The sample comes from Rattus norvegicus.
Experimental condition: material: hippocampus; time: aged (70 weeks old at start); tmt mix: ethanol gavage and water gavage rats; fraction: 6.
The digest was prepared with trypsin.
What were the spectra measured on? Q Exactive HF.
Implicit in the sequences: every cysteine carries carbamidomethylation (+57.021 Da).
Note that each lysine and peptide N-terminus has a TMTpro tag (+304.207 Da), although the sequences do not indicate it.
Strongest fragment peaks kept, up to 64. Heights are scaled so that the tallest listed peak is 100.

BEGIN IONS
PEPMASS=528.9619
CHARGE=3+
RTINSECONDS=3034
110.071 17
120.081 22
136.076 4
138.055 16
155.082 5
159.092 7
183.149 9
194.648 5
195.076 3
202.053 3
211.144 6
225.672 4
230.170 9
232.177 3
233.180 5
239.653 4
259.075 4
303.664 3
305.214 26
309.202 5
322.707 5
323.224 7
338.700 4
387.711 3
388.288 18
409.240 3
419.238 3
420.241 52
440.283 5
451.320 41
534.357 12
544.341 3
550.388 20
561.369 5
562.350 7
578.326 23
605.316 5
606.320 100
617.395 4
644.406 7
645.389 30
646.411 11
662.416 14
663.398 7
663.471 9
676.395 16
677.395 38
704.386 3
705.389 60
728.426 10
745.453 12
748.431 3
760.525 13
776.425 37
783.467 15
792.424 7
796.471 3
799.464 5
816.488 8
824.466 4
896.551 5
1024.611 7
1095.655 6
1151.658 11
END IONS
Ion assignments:
606.320 b2
705.389 b3
420.241 b1
451.320 y1
677.395 a3
776.425 b4
645.389 y3-NH3
305.214 cleaved tag
578.326 a2
662.416 y3
534.357 y2
745.453 y4-CH4SO
816.488 y5-CH4SO
159.092 imm. W
644.406 y3-H2O
792.424 y4-NH3
322.707 y3-H2O(2+)
748.431 a4
Proposed peptides: {"DWVAM[+15.9949]QT[-18.0106]K": 0.90}
Chemical formula: C59[13C]14H115N13[15N]4O19S
Share of listed intensity explained: 59%
Bonds covered: 7 of 7
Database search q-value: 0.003
Order not fixed by the main ion series: none